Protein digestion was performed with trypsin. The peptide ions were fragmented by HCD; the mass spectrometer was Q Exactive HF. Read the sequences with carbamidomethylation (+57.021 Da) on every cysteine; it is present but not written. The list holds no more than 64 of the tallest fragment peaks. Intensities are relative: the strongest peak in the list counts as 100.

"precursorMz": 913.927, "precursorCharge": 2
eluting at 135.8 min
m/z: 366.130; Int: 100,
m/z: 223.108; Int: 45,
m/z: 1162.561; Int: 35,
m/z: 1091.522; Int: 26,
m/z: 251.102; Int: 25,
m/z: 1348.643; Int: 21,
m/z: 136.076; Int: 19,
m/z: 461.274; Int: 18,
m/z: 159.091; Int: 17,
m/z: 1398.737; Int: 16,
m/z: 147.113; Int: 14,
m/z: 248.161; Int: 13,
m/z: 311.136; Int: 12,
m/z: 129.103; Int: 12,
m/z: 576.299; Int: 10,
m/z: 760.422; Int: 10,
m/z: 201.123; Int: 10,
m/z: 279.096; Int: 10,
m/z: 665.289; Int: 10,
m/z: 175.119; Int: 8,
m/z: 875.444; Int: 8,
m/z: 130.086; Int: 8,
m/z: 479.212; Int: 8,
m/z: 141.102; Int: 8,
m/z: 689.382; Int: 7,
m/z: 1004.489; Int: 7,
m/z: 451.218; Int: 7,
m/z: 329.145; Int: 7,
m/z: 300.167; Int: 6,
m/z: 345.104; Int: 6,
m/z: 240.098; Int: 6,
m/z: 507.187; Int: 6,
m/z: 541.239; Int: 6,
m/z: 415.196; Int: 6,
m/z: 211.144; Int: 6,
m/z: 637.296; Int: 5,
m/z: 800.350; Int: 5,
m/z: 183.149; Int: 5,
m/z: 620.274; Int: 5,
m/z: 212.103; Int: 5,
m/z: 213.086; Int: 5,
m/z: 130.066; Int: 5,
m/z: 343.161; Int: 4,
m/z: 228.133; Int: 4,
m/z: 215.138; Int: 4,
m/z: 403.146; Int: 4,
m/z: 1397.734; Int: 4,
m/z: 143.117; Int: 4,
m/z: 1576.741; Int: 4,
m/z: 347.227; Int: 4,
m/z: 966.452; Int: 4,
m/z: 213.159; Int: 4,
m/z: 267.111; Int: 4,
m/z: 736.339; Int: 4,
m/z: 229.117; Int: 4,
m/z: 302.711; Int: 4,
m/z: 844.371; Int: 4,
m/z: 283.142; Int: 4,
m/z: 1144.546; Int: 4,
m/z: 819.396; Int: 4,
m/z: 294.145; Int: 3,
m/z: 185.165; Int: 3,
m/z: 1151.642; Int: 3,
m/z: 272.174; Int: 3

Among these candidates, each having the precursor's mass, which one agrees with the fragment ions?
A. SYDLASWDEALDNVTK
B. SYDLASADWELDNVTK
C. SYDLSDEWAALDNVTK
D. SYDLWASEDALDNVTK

Best fit: D
Compare the matched b and y ions: 13 for A, 12 for B, 12 for C and 18 for D.

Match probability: 99%
Assignments:
mz,ion
129.103,y1-H2O
130.086,y1-NH3
136.076,imm(Y)
147.113,y1
159.091,imm(W)
201.123,internal VT
223.108,a2
229.117,internal DL
248.161,y2
251.102,b2
279.096,internal YD
329.145,internal DNV
343.161,internal LDN
347.227,y3
366.130,b3
403.146,internal ASED
415.196,internal DLW
451.218,a4
461.274,y4
479.212,b4
576.299,y5
637.296,a5
665.289,b5
689.382,y6
736.339,b6
760.422,y7
875.444,y8
1004.489,y9
1091.522,y10
1144.546,y11-H2O
1162.561,y11
1348.643,y12
1576.741,y14